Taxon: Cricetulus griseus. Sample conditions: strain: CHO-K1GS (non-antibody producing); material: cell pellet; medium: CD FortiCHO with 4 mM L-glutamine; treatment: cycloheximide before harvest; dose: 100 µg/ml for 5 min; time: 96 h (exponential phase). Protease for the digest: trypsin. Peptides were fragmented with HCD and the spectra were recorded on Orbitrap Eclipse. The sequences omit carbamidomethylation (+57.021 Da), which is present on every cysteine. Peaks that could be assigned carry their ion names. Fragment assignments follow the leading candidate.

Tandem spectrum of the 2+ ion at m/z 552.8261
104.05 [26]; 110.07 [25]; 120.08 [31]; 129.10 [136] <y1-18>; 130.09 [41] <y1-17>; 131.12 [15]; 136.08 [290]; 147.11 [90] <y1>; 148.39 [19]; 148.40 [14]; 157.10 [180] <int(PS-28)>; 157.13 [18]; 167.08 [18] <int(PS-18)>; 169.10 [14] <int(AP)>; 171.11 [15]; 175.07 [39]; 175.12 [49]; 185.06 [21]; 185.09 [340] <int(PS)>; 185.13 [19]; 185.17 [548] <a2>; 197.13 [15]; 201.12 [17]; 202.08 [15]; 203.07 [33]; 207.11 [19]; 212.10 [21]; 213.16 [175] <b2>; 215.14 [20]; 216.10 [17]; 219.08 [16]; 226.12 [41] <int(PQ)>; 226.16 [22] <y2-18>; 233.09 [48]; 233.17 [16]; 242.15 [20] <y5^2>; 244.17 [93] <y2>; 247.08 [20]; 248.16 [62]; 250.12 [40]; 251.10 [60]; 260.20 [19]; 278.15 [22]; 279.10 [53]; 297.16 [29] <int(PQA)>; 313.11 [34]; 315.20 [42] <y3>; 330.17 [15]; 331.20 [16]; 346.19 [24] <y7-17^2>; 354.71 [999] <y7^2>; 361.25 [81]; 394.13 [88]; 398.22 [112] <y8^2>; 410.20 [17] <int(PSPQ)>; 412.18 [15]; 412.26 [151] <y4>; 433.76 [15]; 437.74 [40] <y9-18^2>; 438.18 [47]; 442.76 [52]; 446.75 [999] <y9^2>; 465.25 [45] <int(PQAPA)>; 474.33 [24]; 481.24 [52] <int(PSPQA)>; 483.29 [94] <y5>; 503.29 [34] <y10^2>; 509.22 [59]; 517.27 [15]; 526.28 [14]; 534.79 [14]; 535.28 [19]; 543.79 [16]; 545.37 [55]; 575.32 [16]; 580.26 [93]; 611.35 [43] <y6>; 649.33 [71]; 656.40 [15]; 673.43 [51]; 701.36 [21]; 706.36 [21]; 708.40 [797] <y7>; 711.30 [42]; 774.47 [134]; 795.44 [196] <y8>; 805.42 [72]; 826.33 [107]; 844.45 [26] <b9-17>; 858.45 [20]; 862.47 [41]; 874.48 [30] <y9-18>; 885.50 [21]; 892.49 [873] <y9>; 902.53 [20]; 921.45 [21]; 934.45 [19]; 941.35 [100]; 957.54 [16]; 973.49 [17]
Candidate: VIPSPQAPAPK
P(correct): 99%
Also possible: none close
Modified residues: none | Chemical formula: C51H85N13O14 | Theoretical neutral mass: 1103.6339 Da | Share of listed intensity explained: 71% | Bonds covered: 10 of 10 | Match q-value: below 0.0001 | Source protein: Coiled-coil domain-containing protein 86 (Ccdc86, G3IE01) | Protein positions: 190-200
Looks chimeric with: YDDMAACMK/2 at m/z 552.71, with y2 278.15, b2 279.10, b3 394.13, y3 438.18, y4 509.22, y5 580.26, y6 711.30, y7 826.33, y8 941.35